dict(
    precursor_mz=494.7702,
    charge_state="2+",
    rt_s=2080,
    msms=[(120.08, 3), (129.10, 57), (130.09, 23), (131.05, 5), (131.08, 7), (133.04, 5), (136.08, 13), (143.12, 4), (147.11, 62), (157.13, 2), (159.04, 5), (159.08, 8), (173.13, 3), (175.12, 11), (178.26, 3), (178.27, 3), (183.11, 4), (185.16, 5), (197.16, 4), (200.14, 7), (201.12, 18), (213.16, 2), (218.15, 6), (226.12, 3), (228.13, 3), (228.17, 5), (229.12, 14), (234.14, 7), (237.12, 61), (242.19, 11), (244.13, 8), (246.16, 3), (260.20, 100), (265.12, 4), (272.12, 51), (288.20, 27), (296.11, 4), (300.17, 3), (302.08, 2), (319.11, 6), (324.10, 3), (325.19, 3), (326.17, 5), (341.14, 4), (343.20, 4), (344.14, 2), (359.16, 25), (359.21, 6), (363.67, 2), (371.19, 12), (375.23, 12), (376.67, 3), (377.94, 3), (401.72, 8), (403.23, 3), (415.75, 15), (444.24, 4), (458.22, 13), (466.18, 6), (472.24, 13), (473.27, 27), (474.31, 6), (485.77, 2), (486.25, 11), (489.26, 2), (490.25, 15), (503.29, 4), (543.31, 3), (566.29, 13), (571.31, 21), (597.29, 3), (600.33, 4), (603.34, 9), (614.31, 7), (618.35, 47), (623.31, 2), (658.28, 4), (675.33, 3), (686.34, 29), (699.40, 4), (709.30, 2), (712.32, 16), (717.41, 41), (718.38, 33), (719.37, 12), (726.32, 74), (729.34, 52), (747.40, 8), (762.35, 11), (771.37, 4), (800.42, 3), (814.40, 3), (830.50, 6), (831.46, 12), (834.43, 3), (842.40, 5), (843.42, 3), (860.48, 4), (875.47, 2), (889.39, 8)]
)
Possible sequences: {"[Carbamyl]-DLVKDDIK": "90%"}
Modifications: carbamylation on the N-terminus | Elemental formula: C42H73N11O16 | Theoretical neutral mass: 987.5237 Da | Precursor mass error: +2.2 ppm | Backbone bonds with an ion: 7 of 7 | Source protein: Pyruvate dehydrogenase protein X component, mitochondrial (Pdhx, Q8BKZ9) | Location: 318-325 | Order not fixed by the main ion series: none
Labelled peaks: y(1)-H2O = 129.10, y(1)-NH3 = 130.09, a(1) = 131.05, y(1) = 147.11, b(1) = 159.04, LV-CO internal = 185.16, DI-CO internal = 201.12, LV internal = 213.16, VK internal = 228.17, DI internal = 229.12, y(2)-H2O = 242.19, a(2) = 244.13, y(2) = 260.20, b(2) = 272.12, a(3) = 343.20, DDI internal = 344.14, KDD internal = 359.16, y(6)²⁺ = 359.21, b(3) = 371.19, y(7)²⁺ = 415.75, VKDD internal = 458.22, y(4)-H2O = 472.24, parent-NH3²⁺ = 486.25, y(4) = 490.25, b(5)-NH3 = 597.29, y(5)-H2O = 600.33, b(5) = 614.31, y(5) = 618.35, y(6)-H2O = 699.40, b(6)-NH3 = 712.32, y(6) = 717.41, b(6) = 729.34, y(7) = 830.50

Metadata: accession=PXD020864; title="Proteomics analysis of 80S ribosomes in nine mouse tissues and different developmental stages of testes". The sample material stems from Mus musculus. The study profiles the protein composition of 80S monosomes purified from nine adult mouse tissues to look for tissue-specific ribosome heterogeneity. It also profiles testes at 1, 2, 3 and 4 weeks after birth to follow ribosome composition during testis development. Sample conditions: material: kidney; time: adult; extract: 80S ribosome (monosome) proteins. The peptides come from proteins digested with trypsin. Instrument used: Orbitrap Fusion Lumos. Fragmentation used: HCD.